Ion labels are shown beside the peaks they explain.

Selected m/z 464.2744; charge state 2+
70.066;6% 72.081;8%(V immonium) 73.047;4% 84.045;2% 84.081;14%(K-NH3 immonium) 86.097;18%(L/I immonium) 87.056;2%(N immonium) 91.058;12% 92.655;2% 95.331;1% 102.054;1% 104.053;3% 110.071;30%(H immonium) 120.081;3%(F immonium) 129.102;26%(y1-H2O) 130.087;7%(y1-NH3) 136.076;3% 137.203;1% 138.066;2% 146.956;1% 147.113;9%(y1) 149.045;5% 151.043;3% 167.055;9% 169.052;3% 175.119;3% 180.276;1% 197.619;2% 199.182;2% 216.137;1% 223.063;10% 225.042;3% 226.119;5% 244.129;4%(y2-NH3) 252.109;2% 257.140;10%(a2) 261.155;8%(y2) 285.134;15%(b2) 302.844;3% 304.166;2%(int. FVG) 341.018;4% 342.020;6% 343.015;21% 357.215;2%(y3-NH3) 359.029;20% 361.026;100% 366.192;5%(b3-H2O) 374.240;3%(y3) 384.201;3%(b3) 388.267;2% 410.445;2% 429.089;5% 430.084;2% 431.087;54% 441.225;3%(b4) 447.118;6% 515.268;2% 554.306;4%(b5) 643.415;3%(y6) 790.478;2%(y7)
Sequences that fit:
1) HFVGILNK, almost certain, 99%
Calculated monoisotopic mass: 926.5338 Da; Precursor mass error: +0.5 ppm; Bond coverage: 7 of 7; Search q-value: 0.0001; Taxon: Mus musculus; Residues the ladder does not order: none

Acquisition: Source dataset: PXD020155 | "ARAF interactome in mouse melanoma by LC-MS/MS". The sample was obtained from Mus musculus. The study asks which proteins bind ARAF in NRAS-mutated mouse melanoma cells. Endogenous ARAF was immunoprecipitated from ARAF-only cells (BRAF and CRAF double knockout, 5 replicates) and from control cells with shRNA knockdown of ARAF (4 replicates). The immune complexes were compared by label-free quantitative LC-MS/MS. Sample details: strain: NRAS-mutated mouse melanoma cells; material: cultured melanoma cells; medium: HAM F-12 with 10% fetal bovine serum; extract: anti-ARAF immunoprecipitation, on-bead tryptic digest. enzyme=trypsin. Mass spectrometer: Q Exactive HF-X. Fragmentation method: HCD.